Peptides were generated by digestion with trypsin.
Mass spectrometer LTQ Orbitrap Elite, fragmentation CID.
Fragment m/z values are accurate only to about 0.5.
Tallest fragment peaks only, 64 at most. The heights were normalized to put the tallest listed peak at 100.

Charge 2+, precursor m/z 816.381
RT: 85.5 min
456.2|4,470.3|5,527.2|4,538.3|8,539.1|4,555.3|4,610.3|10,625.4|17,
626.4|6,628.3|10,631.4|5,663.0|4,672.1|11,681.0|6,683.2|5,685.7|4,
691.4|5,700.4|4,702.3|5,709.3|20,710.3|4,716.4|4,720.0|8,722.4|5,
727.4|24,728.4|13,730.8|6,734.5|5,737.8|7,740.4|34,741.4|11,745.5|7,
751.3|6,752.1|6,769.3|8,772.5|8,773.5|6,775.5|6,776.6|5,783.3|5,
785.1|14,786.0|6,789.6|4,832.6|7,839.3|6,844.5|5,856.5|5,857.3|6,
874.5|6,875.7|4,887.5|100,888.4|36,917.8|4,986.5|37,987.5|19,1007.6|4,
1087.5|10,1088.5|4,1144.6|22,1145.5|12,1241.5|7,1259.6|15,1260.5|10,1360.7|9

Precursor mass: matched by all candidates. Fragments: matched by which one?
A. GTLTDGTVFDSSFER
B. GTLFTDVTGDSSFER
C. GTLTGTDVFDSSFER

Select A (GTLTDGTVFDSSFER).

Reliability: 99%
Matched peaks: 470.3 is b5-H2O; 527.2 is b6-H2O; 538.3 is y4; 625.4 is y5; 626.4 is y5 M+1; 628.3 is b7-H2O; 681.0 is y12++; 722.4 is y6-H2O; 727.4 is b8-H2O; 728.4 is b8-H2O M+1; 740.4 is y6; 741.4 is y6 M+1; 745.5 is b8; 874.5 is b9-H2O; 887.5 is y7; 888.4 is y7 M+1; 986.5 is y8; 987.5 is y8 M+1; 1007.6 is b10; 1087.5 is y9; 1088.5 is y9 M+1; 1144.6 is y10; 1145.5 is y10 M+1; 1241.5 is y11-H2O; 1259.6 is y11; 1260.5 is y11 M+1; 1360.7 is y12